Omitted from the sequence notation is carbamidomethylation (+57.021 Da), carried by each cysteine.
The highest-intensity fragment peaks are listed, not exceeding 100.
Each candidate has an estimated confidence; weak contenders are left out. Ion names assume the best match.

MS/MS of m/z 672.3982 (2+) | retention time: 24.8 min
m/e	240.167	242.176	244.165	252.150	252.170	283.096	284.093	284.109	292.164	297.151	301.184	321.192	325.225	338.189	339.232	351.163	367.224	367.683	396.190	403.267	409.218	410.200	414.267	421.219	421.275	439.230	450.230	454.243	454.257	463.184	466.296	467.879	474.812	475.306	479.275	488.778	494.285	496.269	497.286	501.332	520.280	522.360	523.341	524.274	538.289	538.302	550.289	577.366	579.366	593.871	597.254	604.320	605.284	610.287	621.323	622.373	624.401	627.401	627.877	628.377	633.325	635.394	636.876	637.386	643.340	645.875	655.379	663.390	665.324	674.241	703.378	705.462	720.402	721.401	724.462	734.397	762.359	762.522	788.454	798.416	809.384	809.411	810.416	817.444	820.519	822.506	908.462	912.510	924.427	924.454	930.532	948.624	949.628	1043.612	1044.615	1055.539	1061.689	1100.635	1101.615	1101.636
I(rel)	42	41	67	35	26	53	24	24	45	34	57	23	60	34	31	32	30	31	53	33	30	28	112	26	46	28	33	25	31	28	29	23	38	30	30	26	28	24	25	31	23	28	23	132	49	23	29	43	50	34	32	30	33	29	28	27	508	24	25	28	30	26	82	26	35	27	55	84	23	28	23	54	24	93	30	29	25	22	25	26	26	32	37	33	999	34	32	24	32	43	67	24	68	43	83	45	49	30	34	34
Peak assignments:
  240.167 a3
  244.165 y2
  301.184 y3
  414.267 y4
  663.390 prec-18^2
  817.444 b10
  912.510 b11-18
  930.532 b11
  1043.612 b12
  1100.635 b13
  1101.636 b13 13C
Putative IDs: {"GLPGLPGAPGLLGPK": "85%", "something unlisted": "15%"}
Elemental formula: C63H106N16O16 | Calculated monoisotopic mass: 1342.7973 Da | Cleavages seen: 4 of 14 | Measured neutral mass: 1342.782 Da

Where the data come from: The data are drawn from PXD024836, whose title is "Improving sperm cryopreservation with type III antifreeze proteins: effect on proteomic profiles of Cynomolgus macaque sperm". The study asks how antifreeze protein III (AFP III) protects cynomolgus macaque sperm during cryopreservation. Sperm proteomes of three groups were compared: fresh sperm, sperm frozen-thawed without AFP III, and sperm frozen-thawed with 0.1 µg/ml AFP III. Conditions of this sample: organism: Macaca fascicularis; material: sperm. Cleaved with trypsin. The data come from timsTOF Pro.